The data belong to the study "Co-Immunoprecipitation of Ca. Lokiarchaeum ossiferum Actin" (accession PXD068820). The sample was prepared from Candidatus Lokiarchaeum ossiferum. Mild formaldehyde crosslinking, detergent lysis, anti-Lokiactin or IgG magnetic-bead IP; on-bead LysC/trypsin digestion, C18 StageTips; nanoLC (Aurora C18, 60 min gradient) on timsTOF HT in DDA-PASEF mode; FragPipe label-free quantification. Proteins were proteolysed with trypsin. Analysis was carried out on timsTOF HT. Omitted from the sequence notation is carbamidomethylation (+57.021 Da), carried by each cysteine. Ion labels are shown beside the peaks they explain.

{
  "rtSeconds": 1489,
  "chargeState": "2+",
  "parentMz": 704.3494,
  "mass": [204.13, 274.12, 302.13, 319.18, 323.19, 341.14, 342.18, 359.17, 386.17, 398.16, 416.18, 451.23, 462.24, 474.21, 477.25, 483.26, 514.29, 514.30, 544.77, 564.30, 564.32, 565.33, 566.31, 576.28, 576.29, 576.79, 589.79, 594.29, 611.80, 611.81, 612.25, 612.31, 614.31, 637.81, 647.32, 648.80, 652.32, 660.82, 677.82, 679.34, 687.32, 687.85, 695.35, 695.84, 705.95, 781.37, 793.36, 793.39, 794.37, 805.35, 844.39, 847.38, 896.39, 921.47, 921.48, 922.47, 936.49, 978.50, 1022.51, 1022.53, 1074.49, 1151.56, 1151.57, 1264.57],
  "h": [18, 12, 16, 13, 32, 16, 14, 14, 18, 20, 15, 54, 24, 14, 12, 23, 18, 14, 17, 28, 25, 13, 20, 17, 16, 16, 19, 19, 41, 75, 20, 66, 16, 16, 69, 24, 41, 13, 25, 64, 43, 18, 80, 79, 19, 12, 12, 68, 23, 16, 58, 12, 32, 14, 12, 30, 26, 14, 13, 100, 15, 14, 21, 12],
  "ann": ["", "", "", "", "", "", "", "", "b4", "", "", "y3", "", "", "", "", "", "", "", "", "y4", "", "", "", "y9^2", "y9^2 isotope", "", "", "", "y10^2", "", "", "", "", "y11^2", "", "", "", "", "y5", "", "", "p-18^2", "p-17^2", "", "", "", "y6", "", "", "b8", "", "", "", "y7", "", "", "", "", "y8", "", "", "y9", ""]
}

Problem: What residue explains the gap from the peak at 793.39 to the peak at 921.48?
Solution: Difference 128.09, in line with lysine (K) (residue mass 128.09).

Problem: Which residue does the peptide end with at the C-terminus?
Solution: Arginine, R.

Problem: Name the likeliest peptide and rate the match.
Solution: NAAETKNDIEFR
Match confidence: 0.99
Alternatives: none
Probably mixed in: ICAEHGIDPVNGK, 2+, precursor 705.35. Ions: y5 514.30, b7 781.37, b8 896.39, y9 936.49